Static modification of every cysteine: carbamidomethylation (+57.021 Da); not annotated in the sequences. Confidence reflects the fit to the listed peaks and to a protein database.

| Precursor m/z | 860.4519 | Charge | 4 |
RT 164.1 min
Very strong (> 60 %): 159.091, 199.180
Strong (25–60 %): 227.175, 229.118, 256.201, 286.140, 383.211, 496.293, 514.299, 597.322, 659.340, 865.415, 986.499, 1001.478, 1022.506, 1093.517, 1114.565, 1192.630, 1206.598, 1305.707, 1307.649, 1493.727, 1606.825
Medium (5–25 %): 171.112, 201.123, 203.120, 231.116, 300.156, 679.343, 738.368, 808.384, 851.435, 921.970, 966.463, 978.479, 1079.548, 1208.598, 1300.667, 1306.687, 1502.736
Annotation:
y3: 383.211
y4: 496.293
y8: 1001.478
y9: 1114.565
y11: 1300.667
y15(2+): 865.415
y16(2+): 921.970
y17(2+): 986.499
b2: 231.116
b6: 659.340
a2: 203.120
int(AID): 300.156
int(PTVAID): 597.322
Sequences that fit:
- VMISEVPTVAIDLVEIEVNSSVLNDEFIAHR, probable
Modifications: none
Monoisotopic mass: 3437.7752 Da
Error: +1.0 ppm
Backbone bonds with an ion: 10 of 30
Precursor neutral mass: 3437.778 Da

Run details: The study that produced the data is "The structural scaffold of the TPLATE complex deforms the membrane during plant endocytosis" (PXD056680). The sample originates from Arabidopsis thaliana. Purified TPLATE complex crosslinked with DSSO in solution, reduced, alkylated, Trypsin/LysC digested; nanoLC on 50 cm μPAC C18 column, Orbitrap Fusion Lumos data-dependent acquisition with stepped HCD. Digest: trypsin.